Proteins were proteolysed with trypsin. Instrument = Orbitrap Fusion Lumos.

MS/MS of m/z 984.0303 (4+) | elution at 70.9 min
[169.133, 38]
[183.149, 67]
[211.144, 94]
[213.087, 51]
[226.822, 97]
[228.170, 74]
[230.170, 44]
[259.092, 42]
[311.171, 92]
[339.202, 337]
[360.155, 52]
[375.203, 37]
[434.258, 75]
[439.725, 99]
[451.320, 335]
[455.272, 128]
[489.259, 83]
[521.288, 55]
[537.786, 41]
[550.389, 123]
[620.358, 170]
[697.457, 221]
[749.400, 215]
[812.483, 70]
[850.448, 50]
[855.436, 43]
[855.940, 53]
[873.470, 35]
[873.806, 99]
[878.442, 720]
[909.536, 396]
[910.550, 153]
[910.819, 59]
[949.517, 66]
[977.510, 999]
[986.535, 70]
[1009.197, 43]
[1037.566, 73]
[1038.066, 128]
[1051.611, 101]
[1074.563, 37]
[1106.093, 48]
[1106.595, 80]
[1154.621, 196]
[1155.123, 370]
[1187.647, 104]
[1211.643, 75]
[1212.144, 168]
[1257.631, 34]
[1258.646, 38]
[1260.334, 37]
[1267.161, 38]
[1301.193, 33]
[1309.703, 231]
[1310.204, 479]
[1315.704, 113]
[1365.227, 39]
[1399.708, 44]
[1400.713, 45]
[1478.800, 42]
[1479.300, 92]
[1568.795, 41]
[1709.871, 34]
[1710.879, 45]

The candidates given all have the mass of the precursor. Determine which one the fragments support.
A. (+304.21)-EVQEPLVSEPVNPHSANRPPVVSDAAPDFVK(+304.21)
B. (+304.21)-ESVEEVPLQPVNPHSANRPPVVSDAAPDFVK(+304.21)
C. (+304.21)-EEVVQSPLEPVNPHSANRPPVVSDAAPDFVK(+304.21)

Answer: B, (+304.21)-ESVEEVPLQPVNPHSANRPPVVSDAAPDFVK(+304.21). b and y ions with a match: 15 for A, 23 for B and 17 for C.

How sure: 0.99
Fragment assignments: 183.149 internal PL-CO, 211.144 internal PL, 213.087 internal PD, 259.092 internal EE, 311.171 internal PVN, 339.202 internal PLQ, 360.155 internal PDF, 434.258 b1, 451.320 y1, 455.272 y5++, 521.288 b2, 550.389 y2, 620.358 b3, 697.457 y3, 749.400 b4, 812.483 y4, 850.448 a5, 873.470 y22+++, 873.806 y22+++ isotope, 878.442 b5, 909.536 y5, 949.517 y15-H2O++, 977.510 b6, 1037.566 y17++, 1038.066 y17++ isotope, 1051.611 y7, 1074.563 b7, 1106.093 y18++, 1106.595 y18++ isotope, 1154.621 y19++, 1155.123 y19++ isotope, 1187.647 b8, 1211.643 y20++, 1212.144 y20++ isotope, 1301.193 y22-NH3++, 1309.703 y22++, 1310.204 y22++ isotope, 1315.704 b9, 1365.227 y23-NH3++, 1478.800 y25++, 1479.300 y25++ isotope